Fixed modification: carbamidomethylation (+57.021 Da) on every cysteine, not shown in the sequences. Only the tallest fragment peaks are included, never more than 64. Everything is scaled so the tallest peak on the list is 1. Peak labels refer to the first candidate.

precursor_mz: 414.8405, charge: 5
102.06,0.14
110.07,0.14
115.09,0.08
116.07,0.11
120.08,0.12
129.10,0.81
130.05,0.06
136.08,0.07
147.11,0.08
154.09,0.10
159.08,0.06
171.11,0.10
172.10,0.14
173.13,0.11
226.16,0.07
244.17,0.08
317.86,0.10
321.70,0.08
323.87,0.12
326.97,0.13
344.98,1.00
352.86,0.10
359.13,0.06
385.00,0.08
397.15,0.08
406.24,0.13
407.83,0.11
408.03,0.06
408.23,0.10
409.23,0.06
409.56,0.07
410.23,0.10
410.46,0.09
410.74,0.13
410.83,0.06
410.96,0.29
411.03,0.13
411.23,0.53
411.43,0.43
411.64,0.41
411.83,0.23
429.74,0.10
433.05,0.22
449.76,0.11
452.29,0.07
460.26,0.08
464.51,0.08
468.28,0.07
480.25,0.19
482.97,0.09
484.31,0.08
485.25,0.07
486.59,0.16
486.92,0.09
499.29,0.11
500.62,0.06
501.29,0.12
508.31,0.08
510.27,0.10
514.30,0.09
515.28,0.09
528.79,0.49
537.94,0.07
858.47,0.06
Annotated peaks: y1-H2O = 129.10, y9^2 = 528.79, precursor-NH3^5 = 411.43, precursor-NH3^5+i = 411.64, precursor-NH3^5+2i = 411.83, Imm-E = 102.06, b9-NH3^2 = 499.29, y9^3 = 352.86, y7^2 = 429.74, y5^2 = 321.70, y2 = 244.17, y1 = 147.11, y2-H2O = 226.16, y7 = 858.47
Top candidate: SKISRKSVQPTSEERIPK
Posterior probability: 0.90
Modified residues: none
Calculated mass: 2069.1593 Da
Precursor mass error: +3.3 ppm
Explained intensity: 33%
Bonds covered: 5 of 17
Protein match: Septin-9 (SEPTIN9, Q9UHD8)
Taxon: Homo sapiens
Order taken from the database: S1-Q9, P10-T11, S12-E13, E14-I16

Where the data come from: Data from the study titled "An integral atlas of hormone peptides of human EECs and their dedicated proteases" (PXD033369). Material from Homo sapiens was analysed. The sample: genotype: wild type. No protease step here; the peptides were measured undigested. Mass spectrometer used: Orbitrap Exploris 480.